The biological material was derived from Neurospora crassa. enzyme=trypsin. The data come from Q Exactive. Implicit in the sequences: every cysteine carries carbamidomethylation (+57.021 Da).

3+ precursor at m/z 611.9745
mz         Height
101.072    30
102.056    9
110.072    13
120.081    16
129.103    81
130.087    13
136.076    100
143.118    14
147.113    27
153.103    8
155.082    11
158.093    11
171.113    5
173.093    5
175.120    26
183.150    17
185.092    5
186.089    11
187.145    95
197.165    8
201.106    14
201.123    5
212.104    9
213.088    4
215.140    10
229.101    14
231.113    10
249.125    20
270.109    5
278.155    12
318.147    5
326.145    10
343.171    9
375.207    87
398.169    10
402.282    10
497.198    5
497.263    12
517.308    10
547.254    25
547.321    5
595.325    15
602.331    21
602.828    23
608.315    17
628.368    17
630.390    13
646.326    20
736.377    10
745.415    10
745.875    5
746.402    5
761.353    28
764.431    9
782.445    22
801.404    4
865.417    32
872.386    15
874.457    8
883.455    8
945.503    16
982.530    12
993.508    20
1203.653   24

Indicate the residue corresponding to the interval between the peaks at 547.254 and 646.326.
The distance between the peaks is 99.072, which fits the residue mass of valine (V), 99.068.

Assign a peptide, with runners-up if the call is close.
KVLETGPGYQDVGDPMK
Estimated probability: 99%

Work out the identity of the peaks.
147.113 (y1), 278.155 (y2), 375.207 (y3), 547.254 (y5), 646.326 (y6), 761.353 (y7), 628.368 (b6), 782.445 (b8), 945.503 (b9), 129.103 (y1-H2O), 130.087 (y1-NH3), 872.386 (y8-NH3), 764.431 (b8-H2O), 212.104 (GPG internal), 270.109 (GDP internal), 318.147 (PGY internal), 101.072 (Imm-Q), 102.056 (Imm-E), 136.076 (Imm-Y)

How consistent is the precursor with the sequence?
m/z (calc) = 611.9732; error = +2.1 ppm.

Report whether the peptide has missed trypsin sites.
Yes, 1; the enzyme did not cut after K1.